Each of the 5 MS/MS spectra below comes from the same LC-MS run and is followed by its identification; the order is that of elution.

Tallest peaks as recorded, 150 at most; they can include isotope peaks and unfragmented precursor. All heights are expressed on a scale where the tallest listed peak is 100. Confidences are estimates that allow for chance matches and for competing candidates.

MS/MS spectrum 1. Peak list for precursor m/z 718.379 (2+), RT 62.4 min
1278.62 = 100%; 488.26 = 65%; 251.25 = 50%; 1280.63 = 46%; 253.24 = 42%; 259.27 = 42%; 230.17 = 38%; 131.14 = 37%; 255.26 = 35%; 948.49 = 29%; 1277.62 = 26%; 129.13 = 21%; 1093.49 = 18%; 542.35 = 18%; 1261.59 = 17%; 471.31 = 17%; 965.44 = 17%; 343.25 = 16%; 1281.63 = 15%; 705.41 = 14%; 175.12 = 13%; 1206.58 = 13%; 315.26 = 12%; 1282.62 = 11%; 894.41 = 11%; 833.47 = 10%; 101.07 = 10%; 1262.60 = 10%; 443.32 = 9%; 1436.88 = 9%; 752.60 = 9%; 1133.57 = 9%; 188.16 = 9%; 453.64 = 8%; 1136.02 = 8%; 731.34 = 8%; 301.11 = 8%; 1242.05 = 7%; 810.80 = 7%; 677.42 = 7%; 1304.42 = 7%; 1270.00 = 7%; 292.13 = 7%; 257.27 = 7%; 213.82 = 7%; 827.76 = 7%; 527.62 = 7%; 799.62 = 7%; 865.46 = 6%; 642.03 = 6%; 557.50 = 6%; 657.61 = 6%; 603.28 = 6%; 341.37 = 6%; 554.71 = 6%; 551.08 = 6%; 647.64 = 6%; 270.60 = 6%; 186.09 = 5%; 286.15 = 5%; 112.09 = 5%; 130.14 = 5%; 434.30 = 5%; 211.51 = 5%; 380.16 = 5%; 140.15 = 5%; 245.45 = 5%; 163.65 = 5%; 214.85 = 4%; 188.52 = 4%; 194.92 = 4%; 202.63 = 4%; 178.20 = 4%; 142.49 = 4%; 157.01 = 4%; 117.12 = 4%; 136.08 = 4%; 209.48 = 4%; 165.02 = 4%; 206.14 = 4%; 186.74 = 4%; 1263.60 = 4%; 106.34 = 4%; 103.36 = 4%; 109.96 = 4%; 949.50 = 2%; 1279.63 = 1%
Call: [+229.1629]-LQAYQDGQQR [almost certain, 99%]
Fragment ions:
101.07 Imm-Q
112.09 Imm-R-NH3
129.13 tag reporter
130.14 tag reporter
131.14 tag reporter
136.08 Imm-Y
175.12 y1
230.17 whole tag
286.15 y2-NH3
301.11 QDG internal
315.26 a1
343.25 b1
443.32 a2
471.31 b2
488.26 y4
542.35 b3
603.28 y5
677.42 a4
705.41 b4
731.34 y6
833.47 b5
894.41 y7
948.49 b6
949.50 b6 13C
965.44 y8
1093.49 y9
1133.57 b8

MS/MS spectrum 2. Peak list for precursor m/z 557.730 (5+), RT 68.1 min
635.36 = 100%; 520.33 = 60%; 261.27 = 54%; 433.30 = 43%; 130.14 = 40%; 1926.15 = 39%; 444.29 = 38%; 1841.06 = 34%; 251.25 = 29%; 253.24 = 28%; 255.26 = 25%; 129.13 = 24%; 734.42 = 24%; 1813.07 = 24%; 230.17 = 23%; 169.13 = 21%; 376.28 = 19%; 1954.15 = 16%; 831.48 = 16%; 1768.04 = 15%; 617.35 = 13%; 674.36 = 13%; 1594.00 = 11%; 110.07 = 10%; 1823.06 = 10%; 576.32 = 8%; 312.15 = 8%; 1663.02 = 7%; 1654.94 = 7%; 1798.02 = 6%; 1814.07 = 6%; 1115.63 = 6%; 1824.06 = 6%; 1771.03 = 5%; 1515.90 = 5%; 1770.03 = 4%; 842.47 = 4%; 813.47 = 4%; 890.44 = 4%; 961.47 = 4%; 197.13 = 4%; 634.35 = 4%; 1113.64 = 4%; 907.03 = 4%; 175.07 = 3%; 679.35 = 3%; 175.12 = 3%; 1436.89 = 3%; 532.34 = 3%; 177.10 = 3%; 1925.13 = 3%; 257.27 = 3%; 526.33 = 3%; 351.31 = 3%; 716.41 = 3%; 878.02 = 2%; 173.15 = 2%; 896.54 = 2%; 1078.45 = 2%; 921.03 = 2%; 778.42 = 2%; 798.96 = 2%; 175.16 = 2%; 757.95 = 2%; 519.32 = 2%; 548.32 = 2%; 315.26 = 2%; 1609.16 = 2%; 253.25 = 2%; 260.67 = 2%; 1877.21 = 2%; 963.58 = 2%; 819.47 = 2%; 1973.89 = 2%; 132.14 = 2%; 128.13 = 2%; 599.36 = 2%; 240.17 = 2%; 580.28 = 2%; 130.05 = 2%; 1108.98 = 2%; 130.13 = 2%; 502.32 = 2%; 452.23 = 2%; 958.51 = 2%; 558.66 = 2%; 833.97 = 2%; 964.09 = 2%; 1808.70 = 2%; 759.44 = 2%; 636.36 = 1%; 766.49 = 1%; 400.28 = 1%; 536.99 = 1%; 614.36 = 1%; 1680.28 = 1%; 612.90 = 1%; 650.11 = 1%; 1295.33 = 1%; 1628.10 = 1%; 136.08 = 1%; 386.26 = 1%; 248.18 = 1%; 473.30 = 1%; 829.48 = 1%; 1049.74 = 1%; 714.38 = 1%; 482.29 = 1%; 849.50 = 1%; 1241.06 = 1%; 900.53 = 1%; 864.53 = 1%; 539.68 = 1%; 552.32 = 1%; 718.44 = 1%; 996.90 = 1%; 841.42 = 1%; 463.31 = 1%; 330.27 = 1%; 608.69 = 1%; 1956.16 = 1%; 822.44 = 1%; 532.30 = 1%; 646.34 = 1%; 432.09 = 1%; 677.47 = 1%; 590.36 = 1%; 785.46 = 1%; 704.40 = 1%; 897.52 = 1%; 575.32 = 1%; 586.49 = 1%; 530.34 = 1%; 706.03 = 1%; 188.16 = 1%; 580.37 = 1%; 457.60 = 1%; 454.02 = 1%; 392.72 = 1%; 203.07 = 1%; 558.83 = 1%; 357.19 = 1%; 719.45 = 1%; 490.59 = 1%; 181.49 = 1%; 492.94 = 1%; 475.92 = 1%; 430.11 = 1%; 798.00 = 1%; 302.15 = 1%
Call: [+229.1629]-SRPK[+229.1629]PK[+229.1629]PDC[+57.0215]SLPVDSGK[+229.1629] [almost certain, 99%]
Fragment ions:
128.13 tag reporter
129.13 tag reporter
130.13 tag reporter
130.14 tag reporter
169.13 PV-CO internal
175.07 DS-CO internal
197.13 PV internal
203.07 DS internal
230.17 whole tag
260.67 y3++
312.15 PVD internal
376.28 y1
433.30 y2
473.30 b2
502.32 y3-H2O
520.33 y3
614.36 b10+++
617.35 y4-H2O
635.36 y4
636.36 y4 13C
716.41 y5-H2O
734.42 y5
813.47 y6-H2O
831.48 y6
921.03 b10++
1594.00 b8
1813.07 a10
1814.07 a10 13C
1823.06 b10-H2O
1824.06 b10-H2O 13C
1841.06 b10
1926.15 a11
1954.15 b11
Probably mixed in: [+229.1629]-RVVSPQVVQGGYR/3 at m/z 558.66, with y1 175.12, y4 452.23, y5 580.28, y6 679.35, y7 778.42, b6 896.54

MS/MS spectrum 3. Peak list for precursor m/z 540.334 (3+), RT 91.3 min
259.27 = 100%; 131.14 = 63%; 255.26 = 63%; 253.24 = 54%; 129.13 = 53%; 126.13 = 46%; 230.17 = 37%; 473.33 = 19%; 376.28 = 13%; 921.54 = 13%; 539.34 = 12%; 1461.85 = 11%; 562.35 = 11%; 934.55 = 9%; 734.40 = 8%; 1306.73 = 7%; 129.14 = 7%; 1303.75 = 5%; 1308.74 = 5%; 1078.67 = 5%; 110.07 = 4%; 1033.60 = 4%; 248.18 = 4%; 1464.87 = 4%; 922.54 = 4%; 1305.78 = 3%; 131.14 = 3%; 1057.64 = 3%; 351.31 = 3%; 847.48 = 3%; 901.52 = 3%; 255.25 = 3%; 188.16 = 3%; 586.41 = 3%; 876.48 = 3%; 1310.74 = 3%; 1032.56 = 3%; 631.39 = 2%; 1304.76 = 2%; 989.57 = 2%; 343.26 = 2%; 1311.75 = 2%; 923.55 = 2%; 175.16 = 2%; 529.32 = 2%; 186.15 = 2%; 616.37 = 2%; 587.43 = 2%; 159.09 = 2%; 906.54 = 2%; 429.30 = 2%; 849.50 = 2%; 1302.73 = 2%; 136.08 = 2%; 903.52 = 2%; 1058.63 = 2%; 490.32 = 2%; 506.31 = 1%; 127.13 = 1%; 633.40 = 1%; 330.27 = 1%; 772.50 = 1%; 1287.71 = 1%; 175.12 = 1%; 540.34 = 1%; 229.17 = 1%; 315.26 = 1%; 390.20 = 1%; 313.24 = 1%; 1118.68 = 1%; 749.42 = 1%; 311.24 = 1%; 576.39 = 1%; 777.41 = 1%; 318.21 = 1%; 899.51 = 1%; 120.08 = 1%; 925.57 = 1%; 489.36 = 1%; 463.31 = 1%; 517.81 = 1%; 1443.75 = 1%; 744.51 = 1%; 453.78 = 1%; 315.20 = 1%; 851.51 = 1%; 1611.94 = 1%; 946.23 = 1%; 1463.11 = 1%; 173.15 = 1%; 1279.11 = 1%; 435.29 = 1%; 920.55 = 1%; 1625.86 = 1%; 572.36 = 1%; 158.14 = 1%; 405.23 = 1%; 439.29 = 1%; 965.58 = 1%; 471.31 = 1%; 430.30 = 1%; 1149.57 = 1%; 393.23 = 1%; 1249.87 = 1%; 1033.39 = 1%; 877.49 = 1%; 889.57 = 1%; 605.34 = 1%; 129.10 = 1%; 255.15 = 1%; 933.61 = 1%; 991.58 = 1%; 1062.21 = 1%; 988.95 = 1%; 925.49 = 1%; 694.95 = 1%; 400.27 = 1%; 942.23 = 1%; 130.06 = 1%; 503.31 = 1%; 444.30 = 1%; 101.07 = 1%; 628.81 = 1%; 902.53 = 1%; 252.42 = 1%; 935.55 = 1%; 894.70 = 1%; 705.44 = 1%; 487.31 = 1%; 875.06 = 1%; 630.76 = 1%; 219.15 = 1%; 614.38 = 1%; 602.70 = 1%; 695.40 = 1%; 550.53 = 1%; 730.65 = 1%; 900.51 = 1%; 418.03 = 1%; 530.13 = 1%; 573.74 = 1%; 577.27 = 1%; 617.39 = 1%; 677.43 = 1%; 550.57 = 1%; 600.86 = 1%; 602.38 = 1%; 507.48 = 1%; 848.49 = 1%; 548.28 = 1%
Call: [+229.1629]-K[+229.1629]GQIGDWK[+229.1629] [highly likely, 90%]
Fragment ions:
101.07 Imm-Q
126.13 tag reporter
127.13 tag reporter
129.13 tag reporter
129.14 tag reporter
131.14 tag reporter
131.14 tag reporter
159.09 Imm-W
230.17 whole tag
376.28 y1
529.32 b6++
562.35 y2
587.43 b1
734.40 y4
744.51 a3
772.50 b3
847.48 y5
848.49 y5 13C
1032.56 y7
1057.64 b6

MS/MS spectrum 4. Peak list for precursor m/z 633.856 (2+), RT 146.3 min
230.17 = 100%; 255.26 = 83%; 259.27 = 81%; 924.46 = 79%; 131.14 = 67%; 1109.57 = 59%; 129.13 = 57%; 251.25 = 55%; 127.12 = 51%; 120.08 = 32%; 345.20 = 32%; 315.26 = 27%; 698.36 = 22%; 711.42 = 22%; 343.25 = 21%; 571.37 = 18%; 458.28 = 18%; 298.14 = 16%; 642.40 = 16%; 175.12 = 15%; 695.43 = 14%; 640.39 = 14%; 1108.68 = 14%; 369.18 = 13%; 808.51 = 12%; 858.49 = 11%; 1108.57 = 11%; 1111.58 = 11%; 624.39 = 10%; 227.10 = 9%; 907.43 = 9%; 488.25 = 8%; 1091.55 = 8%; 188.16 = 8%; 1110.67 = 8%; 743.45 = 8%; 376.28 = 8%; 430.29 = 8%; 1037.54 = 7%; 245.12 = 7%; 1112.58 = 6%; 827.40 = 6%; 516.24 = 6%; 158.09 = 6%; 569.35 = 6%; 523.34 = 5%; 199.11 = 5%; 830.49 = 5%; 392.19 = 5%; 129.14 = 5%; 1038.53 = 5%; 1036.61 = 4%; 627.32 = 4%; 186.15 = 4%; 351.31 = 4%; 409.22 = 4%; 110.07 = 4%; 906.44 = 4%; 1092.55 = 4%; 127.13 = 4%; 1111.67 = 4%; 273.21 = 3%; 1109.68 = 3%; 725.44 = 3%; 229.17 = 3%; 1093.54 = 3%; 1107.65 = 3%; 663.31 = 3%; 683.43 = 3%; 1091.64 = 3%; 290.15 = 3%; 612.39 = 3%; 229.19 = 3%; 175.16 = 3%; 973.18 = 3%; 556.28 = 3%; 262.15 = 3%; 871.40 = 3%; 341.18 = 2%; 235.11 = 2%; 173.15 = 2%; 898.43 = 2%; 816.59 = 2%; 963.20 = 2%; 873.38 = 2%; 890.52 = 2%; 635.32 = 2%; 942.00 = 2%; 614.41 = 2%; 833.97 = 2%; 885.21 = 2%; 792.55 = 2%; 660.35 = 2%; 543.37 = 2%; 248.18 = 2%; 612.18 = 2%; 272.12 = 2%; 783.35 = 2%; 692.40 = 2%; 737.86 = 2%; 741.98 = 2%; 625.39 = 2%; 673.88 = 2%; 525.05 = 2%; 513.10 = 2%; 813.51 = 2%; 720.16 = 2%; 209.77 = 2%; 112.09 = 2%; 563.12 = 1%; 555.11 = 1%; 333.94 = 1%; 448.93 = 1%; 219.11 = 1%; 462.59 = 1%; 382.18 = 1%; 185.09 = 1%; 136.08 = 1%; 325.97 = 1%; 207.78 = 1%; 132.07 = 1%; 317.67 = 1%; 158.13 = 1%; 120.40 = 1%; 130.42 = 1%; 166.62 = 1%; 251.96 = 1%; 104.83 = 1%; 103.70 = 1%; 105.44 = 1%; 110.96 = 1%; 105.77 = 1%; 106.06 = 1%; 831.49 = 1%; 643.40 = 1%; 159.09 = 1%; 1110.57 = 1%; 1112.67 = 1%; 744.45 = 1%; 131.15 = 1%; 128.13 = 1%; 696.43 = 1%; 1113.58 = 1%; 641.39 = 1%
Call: [+229.1629]-LPEAAFFSR [almost certain, 99%]
Fragment ions:
112.09 Imm-R-NH3
120.08 Imm-F
127.12 tag reporter
127.13 tag reporter
128.13 tag reporter
129.13 tag reporter
129.14 tag reporter
131.14 tag reporter
131.15 tag reporter
158.09 y1-NH3
175.12 y1
230.17 whole tag
245.12 y2-NH3
262.15 y2
272.12 EAA internal
290.15 AAF internal
298.14 PEA internal
315.26 a1
343.25 b1
369.18 PEAA internal
382.18 FFS internal
392.19 y3-NH3
409.22 y3
516.24 PEAAF internal
556.28 y4
569.35 b3
612.39 a4
627.32 y5
640.39 b4
641.39 b4 13C
663.31 PEAAFF internal
683.43 a5
698.36 y6
711.42 b5
827.40 y7
830.49 a6
831.49 a6 13C
858.49 b6
906.44 y8-H2O
907.43 y8-NH3
924.46 y8

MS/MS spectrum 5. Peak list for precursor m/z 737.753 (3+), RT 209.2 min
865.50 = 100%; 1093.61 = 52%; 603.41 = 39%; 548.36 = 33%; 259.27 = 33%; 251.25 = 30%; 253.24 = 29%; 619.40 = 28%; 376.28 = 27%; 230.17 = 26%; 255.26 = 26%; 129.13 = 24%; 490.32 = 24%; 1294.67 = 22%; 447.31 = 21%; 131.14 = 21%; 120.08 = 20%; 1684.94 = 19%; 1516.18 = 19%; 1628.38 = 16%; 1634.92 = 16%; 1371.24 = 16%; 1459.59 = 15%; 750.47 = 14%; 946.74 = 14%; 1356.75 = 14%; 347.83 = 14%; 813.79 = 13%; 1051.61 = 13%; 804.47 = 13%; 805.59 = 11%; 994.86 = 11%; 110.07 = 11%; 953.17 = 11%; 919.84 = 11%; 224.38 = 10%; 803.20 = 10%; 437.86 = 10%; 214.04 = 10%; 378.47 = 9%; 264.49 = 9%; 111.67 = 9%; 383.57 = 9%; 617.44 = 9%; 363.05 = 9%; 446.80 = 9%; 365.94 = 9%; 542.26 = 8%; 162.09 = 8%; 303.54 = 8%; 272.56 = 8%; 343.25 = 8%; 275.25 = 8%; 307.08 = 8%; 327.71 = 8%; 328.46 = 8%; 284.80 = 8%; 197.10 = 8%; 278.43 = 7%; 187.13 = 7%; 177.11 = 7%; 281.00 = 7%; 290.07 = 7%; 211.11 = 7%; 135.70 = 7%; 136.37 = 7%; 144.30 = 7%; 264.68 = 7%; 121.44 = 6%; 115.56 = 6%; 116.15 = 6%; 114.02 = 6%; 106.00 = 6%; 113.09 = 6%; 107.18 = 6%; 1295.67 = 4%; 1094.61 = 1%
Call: [+229.1629]-IFIFDLDSNLGQATAK[+229.1629] [almost certain, 99%]
Fragment ions:
120.08 Imm-F
129.13 tag reporter
131.14 tag reporter
230.17 whole tag
343.25 b1
376.28 y1
447.31 y2
490.32 b2
548.36 y3
603.41 b3
619.40 y4
750.47 b4
804.47 y6
865.50 b5
1093.61 b7
1094.61 b7 13C
1294.67 b9
1295.67 b9 13C

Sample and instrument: The sample was prepared from Mytilus galloprovincialis. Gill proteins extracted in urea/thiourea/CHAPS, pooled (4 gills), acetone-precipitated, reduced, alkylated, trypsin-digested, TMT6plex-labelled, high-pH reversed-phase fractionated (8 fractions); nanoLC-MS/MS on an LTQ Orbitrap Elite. Sample details: run type: fraction series; material: gills; mixed conditions: control, solvent control (acetone) and TDCPP 10 µg/L at 7 and 28 days; extract: high pH reversed-phase peptide fraction; fraction: fraction 7. The digesting enzyme was trypsin. MS instrument: LTQ Orbitrap Elite.